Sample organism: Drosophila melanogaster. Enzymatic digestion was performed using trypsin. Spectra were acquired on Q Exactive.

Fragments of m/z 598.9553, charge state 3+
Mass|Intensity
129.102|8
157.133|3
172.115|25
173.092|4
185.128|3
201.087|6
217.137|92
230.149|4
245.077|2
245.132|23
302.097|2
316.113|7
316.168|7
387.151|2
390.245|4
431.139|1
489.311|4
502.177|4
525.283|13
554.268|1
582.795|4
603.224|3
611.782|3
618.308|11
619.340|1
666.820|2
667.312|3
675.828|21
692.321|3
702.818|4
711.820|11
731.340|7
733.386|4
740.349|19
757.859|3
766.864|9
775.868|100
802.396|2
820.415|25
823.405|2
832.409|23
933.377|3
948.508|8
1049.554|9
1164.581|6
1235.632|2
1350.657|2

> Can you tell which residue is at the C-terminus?
Lysine, i.e. K.

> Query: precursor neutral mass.
It is 1793.844 Da, since (m/z − 1.00728) × 3 gives that value.

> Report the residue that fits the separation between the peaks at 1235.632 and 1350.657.
The gap amounts to 115.025; the matching residue is aspartate (D) at residue mass 115.027.

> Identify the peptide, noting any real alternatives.
MLAEDADTKSDEVSRK
Confidence in the match: 99%

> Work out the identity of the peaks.
y1-H2O+: 129.10
int. LA-CO: 157.13
int. AE-CO: 173.09
int. LA: 185.13
int. AE: 201.09
a2+: 217.14
int. TK: 230.15
int. ED: 245.08
b2+: 245.13
int. DAD: 302.10
int. AED: 316.11
b3+: 316.17
int. AEDA: 387.15
y3+: 390.25
int. EDAD: 431.14
y4+: 489.31
y9++: 525.28
y10++: 582.80
y11++: 618.31
y12-H2O++: 666.82
y12-NH3++: 667.31
y12++: 675.83
y13-H2O++: 731.34
y6+: 733.39
y13++: 740.35
y14-H2O++: 766.86
y14++: 775.87
y7-H2O+: 802.40
y7+: 820.42
y15-H2O++: 823.41
y15++: 832.41
y8+: 948.51
y9+: 1049.55
y10+: 1164.58
y11+: 1235.63
y12+: 1350.66

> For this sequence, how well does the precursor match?
Compared with the calculated m/z (598.9561), the error amounts to -1.4 ppm.